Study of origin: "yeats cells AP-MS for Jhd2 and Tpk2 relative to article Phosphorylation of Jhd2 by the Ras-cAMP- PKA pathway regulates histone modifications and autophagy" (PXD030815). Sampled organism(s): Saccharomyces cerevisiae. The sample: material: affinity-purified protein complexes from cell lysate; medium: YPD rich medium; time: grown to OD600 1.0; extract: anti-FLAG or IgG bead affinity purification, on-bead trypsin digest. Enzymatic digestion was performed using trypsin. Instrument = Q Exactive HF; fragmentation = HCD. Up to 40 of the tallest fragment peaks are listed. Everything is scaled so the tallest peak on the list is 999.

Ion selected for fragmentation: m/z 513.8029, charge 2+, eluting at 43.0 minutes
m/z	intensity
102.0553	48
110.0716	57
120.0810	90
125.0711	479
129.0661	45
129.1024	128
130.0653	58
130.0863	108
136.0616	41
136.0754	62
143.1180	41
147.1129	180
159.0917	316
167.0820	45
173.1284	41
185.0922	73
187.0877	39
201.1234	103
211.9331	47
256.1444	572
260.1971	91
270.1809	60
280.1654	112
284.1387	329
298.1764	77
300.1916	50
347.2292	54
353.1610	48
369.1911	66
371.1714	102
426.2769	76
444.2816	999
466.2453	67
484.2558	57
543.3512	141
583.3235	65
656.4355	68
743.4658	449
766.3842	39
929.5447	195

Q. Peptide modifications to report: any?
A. No modifications to list.

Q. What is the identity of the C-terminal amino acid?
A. Lysine, written K.

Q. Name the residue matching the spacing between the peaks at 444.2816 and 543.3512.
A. A residue mass of 99.0684, that of valine (V), matches the observed gap of 99.0696.

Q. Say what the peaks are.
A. 147.1129: y1 +K, 260.1971: y2 +I, 347.2292: y3 +S, 444.2816: y4 +P, 543.3512: y5 +V, 656.4355: y6 +I, 743.4658: y7 +S, 929.5447: y8 +W, 284.1387: b2 +PW, 371.1714: b3 +S, 484.2558: b4 +I, 583.3235: b5 +V, 129.1024: y1-H2O, 130.0863: y1-NH3, 353.1610: b3-H2O, 466.2453: b4-H2O, 256.1444: a2, 167.0820: int. PS-H2O, 173.1284: int. SI-CO, 185.0922: int. PS, 201.1234: int. SI, 280.1654: int. PSI-H2O, 298.1764: int. PSI, 300.1916: int. SIV, 159.0917: immonium W

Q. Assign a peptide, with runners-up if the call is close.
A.
#1 PWSIVPSIK: 99%

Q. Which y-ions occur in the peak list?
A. y1, y2, y3, y4, y5, y6, y7 and y8.

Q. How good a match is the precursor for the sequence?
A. Since the calculated m/z is 513.8028, the error works out to +0.3 ppm.